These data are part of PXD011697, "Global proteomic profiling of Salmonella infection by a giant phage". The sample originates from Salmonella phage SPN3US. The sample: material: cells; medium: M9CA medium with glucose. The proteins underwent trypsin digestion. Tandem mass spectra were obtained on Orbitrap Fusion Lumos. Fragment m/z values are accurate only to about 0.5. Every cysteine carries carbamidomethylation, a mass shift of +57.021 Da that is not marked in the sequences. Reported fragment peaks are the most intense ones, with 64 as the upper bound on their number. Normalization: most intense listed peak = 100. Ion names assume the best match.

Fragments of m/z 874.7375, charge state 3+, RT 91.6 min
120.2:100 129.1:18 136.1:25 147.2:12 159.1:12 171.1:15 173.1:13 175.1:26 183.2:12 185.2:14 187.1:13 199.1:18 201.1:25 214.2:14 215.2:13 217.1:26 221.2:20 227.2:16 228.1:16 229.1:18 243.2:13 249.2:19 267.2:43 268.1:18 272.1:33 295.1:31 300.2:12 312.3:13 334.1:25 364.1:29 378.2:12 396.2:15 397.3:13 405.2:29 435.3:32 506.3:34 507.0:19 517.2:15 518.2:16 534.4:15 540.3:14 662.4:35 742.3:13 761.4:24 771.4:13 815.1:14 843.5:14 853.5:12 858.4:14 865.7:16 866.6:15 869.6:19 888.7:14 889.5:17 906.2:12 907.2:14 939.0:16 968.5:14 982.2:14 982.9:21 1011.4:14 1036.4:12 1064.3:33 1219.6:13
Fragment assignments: 120.2 imm F, 267.2 a2, 662.4 a5, 272.1 b4²⁺, 295.1 b2, 405.2 y4, 129.1 y1-H2O, 889.5 y8-NH3, 518.2 y9²⁺, 396.2 b3, 187.1 y2-NH3, 1219.6 y11, 378.2 b3-H2O, 147.2 y1
Peptide candidates:
1) FFTFM(ox)DIEEINALEEEDKNSGK (confidence 90%)
Theoretical neutral mass: 2621.1843 Da; Precursor mass error: +2.4 ppm; Explained intensity: 31%; Bonds covered: 7 of 21; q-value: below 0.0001; Measured neutral mass: 2621.191 Da; Residues whose order the peaks leave open: M5-N11, A12-L13, E14-K18, N19-G21